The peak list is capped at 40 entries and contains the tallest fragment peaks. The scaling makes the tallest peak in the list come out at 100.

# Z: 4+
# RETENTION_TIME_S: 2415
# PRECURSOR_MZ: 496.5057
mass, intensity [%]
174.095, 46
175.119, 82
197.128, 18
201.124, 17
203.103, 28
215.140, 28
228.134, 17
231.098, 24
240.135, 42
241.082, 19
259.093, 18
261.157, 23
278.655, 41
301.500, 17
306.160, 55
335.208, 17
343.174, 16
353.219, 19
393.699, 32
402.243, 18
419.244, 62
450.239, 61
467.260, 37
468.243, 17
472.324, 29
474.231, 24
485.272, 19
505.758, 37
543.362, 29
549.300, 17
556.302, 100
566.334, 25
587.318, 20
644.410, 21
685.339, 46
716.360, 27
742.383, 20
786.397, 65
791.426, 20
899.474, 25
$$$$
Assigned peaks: 175.119 y(1)+ +R; 306.160 y(2)+ +M; 419.244 y(3)+ +L; 556.302 y(4)+ +H; 278.655 y(4)++; 685.339 y(5)+ +E; 343.174 y(5)++; 786.397 y(6)+ +T; 393.699 y(6)++; 899.474 y(7)+ +L; 450.239 y(7)++; 485.272 b(4)+; 505.758 y(8)-H2O++; 240.135 b(2)-H2O+; 353.219 b(3)-H2O+; 467.260 b(4)-H2O+; 468.243 b(4)-NH3+; 566.334 b(5)-H2O+; 197.128 internal LT-H2O; 203.103 internal TE-CO; 215.140 internal LT; 228.134 internal LN; 231.098 internal TE; 241.082 internal EE-H2O; 259.093 internal EE
Rank 1: EKLNVNQEELTEHLMR
Reliability: 99%
Formula: C83H139N25O29S; Precursor mass error: +2.3 ppm; Matched intensity: 73%; Cleavages seen: 8 of 15; Source protein: Trigger factor (tig, A0ABY6I559); Location: 365-380; Observed mass: 1981.994 Da; Residues whose order the peaks leave open: E1-N4, V5-E9

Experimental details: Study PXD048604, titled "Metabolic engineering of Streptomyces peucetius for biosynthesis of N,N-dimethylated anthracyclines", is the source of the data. The sample analysed here came from Streptomyces peucetius subsp. caesius. The protein sample was treated with trypsin for digestion. Precursors were fragmented using HCD; instrument: Q Exactive HF.